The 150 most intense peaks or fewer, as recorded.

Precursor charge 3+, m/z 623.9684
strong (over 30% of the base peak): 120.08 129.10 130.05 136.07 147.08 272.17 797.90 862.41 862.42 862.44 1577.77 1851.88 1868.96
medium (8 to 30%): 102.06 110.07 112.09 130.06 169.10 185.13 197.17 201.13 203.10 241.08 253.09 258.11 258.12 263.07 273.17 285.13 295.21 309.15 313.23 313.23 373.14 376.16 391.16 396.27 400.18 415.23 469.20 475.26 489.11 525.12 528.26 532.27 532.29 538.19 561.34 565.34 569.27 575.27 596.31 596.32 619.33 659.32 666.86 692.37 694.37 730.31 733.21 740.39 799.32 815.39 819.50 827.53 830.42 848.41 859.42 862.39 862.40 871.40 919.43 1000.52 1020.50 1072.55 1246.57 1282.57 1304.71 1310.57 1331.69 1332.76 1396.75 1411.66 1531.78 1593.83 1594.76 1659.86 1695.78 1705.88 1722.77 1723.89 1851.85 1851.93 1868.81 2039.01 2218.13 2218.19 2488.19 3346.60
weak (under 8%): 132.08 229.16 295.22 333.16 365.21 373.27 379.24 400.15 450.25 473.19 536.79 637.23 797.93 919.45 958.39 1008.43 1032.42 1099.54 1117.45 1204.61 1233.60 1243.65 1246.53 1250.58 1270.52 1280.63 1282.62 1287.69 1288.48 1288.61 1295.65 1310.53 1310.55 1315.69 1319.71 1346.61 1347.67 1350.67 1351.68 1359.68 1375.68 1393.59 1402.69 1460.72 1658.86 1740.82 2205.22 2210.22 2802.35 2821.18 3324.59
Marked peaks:
147.08 y1
538.19 y4
871.40 y14²⁺
313.23 b3
561.34 b5
692.37 b6
1072.55 b9
536.79 b9²⁺
666.86 b11²⁺
740.39 b12²⁺
1594.76 b13
797.90 b13²⁺
862.41 b14²⁺
130.05 y1-NH3
258.11 y2-H2O
373.14 y3-H2O
1032.42 y8-H2O
862.40 y14-H2O²⁺
295.21 b3-H2O
396.27 b4-H2O
528.26 b9-NH3²⁺
1315.69 b11-NH3
1577.77 b13-NH3
110.07 imm H
120.08 imm F
Ranking:
#1 KALTFMKDHFLM[Oxidation]DEQ - firm, 99%
Mods: oxidation on M12 | Formula: C83H128N20O25S2 | Mass error: +1.8 ppm | Intensity explained: 25% | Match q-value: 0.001 | Species: Homo sapiens | Precursor neutral mass: 1868.883 Da | Residues the ladder does not order: A2-L3, T4-F5, K7-H9, F10-L11

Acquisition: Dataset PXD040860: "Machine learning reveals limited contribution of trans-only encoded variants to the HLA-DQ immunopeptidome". Sample from Homo sapiens. Conditions of this sample: run type: fraction series; strain: IHW09004; material: HLA-homozygous B lymphoblastoid cells; medium: RPMI with 15% fetal bovine serum and sodium pyruvate; extract: HLA-DQ-bound peptides (SPVL3 antibody affinity eluate); fraction: RP-HPLC fraction 22. Undigested sample; no protease applied. Note that the instrument was TripleTOF 5600.